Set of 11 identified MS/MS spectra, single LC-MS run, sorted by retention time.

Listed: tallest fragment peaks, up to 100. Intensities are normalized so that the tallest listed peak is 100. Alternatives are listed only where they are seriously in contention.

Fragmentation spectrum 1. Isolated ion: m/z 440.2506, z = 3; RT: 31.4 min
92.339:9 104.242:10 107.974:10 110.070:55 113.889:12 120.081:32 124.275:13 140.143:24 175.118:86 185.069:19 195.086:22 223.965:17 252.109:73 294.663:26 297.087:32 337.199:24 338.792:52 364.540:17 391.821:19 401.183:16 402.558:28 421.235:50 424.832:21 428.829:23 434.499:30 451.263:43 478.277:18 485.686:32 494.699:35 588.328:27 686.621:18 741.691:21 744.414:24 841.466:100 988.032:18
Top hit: IGGHLPGVHYIR
Probability correct: 0.90
Fragment annotation: 110.070 -> immonium H | 175.118 -> y1 | 195.086 -> int(GH) | 252.109 -> int(GGH) | 294.663 -> y4(2+) | 364.540 -> y9(3+) | 402.558 -> y11(3+) | 421.235 -> y7(2+) | 451.263 -> y3 | 478.277 -> b5 | 588.328 -> y4 | 744.414 -> y6 | 841.466 -> y7

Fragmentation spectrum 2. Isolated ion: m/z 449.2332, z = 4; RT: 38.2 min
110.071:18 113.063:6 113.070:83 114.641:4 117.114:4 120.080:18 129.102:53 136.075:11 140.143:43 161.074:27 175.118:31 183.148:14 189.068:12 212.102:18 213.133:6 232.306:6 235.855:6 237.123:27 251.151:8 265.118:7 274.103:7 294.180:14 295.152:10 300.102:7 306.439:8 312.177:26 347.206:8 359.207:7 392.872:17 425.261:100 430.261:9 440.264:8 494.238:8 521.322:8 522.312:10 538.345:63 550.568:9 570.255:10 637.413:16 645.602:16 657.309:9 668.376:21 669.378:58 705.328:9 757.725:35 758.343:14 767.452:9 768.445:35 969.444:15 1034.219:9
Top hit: GMTYLHNEPNVIIHR
Probability correct: 0.90
From protein: Serine/threonine-protein kinase VIK (VIK, Q9XI87); Residues: 270-284; Organism: Arabidopsis thaliana
Fragment annotation: 110.071 -> immonium H | 136.075 -> immonium Y | 161.074 -> a2 | 175.118 -> y1 | 189.068 -> b2 | 213.133 -> y3(2+) | 295.152 -> y2-NH3 | 312.177 -> y2 | 425.261 -> y3 | 494.238 -> int(LHNE) | 521.322 -> y4-NH3 | 538.345 -> y4 | 570.255 -> b10-H2O(2+) | 637.413 -> y5

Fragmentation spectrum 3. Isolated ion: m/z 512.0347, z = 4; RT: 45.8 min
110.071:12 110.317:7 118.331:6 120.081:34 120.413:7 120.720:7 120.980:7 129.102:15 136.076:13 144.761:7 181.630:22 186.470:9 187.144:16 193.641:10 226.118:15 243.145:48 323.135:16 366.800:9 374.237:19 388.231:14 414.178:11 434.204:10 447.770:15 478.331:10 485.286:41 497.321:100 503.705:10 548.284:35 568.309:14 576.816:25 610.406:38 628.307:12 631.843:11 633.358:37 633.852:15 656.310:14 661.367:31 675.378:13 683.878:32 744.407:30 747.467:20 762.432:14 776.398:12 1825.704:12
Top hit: EPNKPLTIEEFHIPRPK
Probability correct: 0.90
Fragment annotation: 110.071 -> immonium H | 120.081 -> immonium F | 129.102 -> y1-H2O | 226.118 -> b4-H2O(2+) | 243.145 -> int(NK) | 323.135 -> b3-H2O | 374.237 -> y6(2+) | 414.178 -> int(EFH) | 447.770 -> y7(2+) | 497.321 -> y4 | 548.284 -> b5-H2O | 576.816 -> y9(2+) | 610.406 -> y5 | 633.358 -> y10(2+) | 661.367 -> b6-H2O | 683.878 -> y11(2+) | 747.467 -> y6

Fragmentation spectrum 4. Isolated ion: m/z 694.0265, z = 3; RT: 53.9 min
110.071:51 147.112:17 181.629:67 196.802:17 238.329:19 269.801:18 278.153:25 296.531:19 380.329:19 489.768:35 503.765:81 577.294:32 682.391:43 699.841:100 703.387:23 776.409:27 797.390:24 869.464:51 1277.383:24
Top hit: RPSQVIGMHFMNPPPIMK
Probability correct: 0.90
Fragment annotation: 110.071 -> immonium H | 147.112 -> y1 | 278.153 -> y2 | 503.765 -> b9(2+) | 577.294 -> b10(2+) | 682.391 -> y6 | 699.841 -> b12(2+) | 869.464 -> b8

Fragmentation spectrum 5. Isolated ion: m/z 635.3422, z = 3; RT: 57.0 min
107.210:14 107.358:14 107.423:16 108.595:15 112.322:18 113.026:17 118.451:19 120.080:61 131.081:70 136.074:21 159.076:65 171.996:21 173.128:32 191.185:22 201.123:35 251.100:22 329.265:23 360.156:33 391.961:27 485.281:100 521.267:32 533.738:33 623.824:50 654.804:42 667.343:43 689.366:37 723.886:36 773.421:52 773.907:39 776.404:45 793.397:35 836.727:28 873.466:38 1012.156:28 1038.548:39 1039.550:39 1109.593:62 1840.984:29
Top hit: SASLVISHAGSGSIFETLK
Probability correct: 0.90
Fragment annotation: 120.080 -> immonium F | 131.081 -> a2 | 159.076 -> b2 | 623.824 -> y12(2+) | 667.343 -> y13(2+) | 723.886 -> y14(2+) | 773.421 -> y15(2+) | 873.466 -> y17(2+) | 1038.548 -> y10 | 1039.550 -> y10 M+1 | 1109.593 -> y11

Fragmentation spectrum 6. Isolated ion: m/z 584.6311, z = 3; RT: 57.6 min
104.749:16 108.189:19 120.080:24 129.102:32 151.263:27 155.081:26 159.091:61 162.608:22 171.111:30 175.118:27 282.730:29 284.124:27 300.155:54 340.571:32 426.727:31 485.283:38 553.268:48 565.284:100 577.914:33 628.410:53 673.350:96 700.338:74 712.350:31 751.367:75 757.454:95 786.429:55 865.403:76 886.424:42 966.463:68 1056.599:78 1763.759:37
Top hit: KWLGGMLTNWSTTEK
Probability correct: 0.90
From protein: Small ribosomal subunit protein uS2c (rps2, P56797); Residues: 99-113; Organism: Arabidopsis thaliana
Fragment annotation: 129.102 -> y1-H2O | 159.091 -> immonium W | 485.283 -> b4 | 565.284 -> y5 | 673.350 -> b6 | 751.367 -> y6 | 786.429 -> b7 | 865.403 -> y7 | 966.463 -> y8

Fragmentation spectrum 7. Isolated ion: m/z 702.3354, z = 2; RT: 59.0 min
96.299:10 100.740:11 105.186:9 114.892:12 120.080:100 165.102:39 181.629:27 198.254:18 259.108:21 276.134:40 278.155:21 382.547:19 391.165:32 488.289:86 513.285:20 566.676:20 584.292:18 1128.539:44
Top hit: FQDYFSGAPLMK
Probability correct: 0.90
Fragment annotation: 120.080 -> immonium F | 259.108 -> b2-NH3 | 276.134 -> b2 | 278.155 -> y2 | 391.165 -> b3 | 488.289 -> y4 | 1128.539 -> y10

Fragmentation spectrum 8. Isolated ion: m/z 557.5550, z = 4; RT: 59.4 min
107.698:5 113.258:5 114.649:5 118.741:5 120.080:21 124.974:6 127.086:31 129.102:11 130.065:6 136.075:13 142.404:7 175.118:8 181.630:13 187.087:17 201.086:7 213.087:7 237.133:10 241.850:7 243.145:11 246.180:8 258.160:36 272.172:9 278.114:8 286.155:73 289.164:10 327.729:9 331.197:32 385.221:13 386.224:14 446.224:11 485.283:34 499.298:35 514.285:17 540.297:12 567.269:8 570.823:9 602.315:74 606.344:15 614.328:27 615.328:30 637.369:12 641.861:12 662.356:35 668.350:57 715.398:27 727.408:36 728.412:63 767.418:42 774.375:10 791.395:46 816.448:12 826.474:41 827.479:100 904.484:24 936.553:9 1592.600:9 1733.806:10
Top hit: KKPDPAIYNLAAETLGVDPSK
Probability correct: 0.99
Fragment annotation: 129.102 -> b2(2+) | 136.075 -> immonium Y | 331.197 -> y3 | 446.224 -> y4 | 514.285 -> b9(2+) | 570.823 -> b10(2+) | 602.315 -> y6 | 606.344 -> b11(2+) | 637.369 -> b6 | 641.861 -> b12(2+) | 715.398 -> y7 | 816.448 -> y8
Probably co-isolated: VWVLDGGLPR/2 at m/z 556.32, with 175.118 -> y1 | 272.172 -> y2 | 286.155 -> b2 | 385.221 -> b3 | 499.298 -> y5 | 614.328 -> y6 | 727.408 -> y7 | 826.474 -> y8

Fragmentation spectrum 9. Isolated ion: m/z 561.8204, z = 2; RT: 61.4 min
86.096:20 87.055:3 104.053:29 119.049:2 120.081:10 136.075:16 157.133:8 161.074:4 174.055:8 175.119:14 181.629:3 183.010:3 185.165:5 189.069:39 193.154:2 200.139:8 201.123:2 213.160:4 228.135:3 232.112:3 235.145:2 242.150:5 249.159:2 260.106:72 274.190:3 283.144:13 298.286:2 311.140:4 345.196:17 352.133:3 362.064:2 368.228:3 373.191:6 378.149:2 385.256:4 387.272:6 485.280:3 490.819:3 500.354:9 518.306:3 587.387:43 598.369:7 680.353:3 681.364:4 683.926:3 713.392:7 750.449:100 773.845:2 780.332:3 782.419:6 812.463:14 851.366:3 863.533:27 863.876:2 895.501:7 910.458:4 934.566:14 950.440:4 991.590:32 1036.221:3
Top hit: MGAIYSLIVR
Probability correct: 0.99
Fragment annotation: 86.096 -> immonium L/I | 104.053 -> immonium M | 136.075 -> immonium Y | 161.074 -> a2 | 175.119 -> y1 | 185.165 -> int(IV-CO) | 189.069 -> b2 | 201.123 -> int(SL) | 213.160 -> int(IV) | 232.112 -> a3 | 242.150 -> int(GAI) | 260.106 -> b3 | 274.190 -> y2 | 345.196 -> a4 | 373.191 -> b4 | 387.272 -> y3 | 500.354 -> y4 | 587.387 -> y5 | 750.449 -> y6 | 863.533 -> y7 | 934.566 -> y8 | 991.590 -> y9

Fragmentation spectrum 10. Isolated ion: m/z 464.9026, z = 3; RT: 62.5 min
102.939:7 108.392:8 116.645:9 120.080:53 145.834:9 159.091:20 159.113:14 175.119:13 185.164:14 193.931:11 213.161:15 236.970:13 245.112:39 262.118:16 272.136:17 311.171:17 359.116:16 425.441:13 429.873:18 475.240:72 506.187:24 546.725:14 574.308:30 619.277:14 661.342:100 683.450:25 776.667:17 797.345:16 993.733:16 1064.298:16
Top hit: FNEDIISVWNR
Probability correct: 0.99
Fragment annotation: 120.080 -> immonium F | 159.091 -> immonium W | 175.119 -> y1 | 262.118 -> b2 | 272.136 -> y2-NH3 | 359.116 -> int(NED) | 475.240 -> y3 | 506.187 -> b4 | 574.308 -> y4 | 619.277 -> b5 | 661.342 -> y5

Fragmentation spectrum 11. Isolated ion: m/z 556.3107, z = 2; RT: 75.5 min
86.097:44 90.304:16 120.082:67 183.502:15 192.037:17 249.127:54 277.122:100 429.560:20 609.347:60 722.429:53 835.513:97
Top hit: FELLSSIFR
Probability correct: 0.90
Fragment annotation: 86.097 -> immonium L/I | 120.082 -> immonium F | 249.127 -> a2 | 277.122 -> b2 | 609.347 -> y5 | 722.429 -> y6 | 835.513 -> y7

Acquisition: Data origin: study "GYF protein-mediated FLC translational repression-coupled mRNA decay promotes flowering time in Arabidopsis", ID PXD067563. Species: Arabidopsis thaliana. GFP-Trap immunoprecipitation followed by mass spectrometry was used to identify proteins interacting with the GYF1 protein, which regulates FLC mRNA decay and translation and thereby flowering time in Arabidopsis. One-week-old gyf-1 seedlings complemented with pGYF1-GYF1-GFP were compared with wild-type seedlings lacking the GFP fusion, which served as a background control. The sample: material: seedlings; time: 1 week old; genotype: gyf-1 complemented with pGYF1-GYF1-GFP; treatment: GFP-Trap pull-down; extract: GFP-Trap immunoprecipitate, on-bead digest. Digestion of the proteins employed trypsin. MS2 spectra: HCD, acquired on Orbitrap Eclipse.